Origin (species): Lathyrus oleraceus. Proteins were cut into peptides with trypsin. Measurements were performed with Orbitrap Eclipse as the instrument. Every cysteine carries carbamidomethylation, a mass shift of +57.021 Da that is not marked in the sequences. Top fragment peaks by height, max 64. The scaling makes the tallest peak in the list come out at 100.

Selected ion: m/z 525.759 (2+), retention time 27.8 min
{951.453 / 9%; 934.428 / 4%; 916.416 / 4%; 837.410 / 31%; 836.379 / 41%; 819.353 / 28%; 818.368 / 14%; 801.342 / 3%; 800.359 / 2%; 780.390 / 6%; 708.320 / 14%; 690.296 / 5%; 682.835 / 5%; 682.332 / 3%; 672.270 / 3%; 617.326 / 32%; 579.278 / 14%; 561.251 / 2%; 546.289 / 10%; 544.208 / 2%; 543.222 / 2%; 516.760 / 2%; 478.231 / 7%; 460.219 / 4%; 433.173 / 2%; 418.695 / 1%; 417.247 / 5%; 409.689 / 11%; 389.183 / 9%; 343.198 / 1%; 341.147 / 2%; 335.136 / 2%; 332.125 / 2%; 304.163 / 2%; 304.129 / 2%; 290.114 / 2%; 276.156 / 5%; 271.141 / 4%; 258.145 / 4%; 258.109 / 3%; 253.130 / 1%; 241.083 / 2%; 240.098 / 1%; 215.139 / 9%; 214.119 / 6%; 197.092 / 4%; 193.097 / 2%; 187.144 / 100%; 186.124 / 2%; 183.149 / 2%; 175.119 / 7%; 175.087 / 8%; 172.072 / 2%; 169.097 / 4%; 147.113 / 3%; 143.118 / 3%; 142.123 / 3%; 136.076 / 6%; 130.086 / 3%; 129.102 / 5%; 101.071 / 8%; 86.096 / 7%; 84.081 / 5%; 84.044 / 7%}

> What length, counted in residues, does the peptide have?
8 amino acid residues.

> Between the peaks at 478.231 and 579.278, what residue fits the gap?
Gap: 101.047 | Match: threonine (T) | Residue mass: 101.048

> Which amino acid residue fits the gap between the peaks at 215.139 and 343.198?
The residue mass of glutamine (Q) is 128.059, which matches the gap of 128.059.

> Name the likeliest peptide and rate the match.
TIQETW[Oxidation]EK
ID confidence: 90%

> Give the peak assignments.
147.113 [y1]; 276.156 [y2]; 478.231 [y3]; 579.278 [y4]; 708.320 [y5]; 836.379 [y6]; 418.695 [y6^2]; 215.139 [b2]; 343.198 [b3]; 129.102 [y1-H2O]; 130.086 [y1-NH3]; 258.145 [y2-H2O]; 460.219 [y3-H2O]; 818.368 [y6-H2O]; 819.353 [y6-NH3]; 409.689 [y6-H2O^2]; 187.144 [a2]; 516.760 [p-H2O^2]; 240.098 [internal QE-H2O]; 258.109 [internal QE]; 304.129 [internal TW[Oxidation]]; 332.125 [internal W[Oxidation]E]; 433.173 [internal ETW[Oxidation]]; 84.044 [immonium E-H2O]; 84.081 [immonium K-NH3]; 86.096 [immonium L/I]; 101.071 [immonium Q]

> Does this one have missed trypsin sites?
No.

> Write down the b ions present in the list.
b2 and b3.

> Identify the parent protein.
Cyanobacterial aminoacyl-tRNA synthetase CAAD domain-containing protein (KIW84_030058, A0A9D4XS07, Pisum sativum), residues 101 to 108.

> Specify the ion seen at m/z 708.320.
For m/z 708.320, the assignment is y5: the last 5 residues (ETWEK), charge 1+.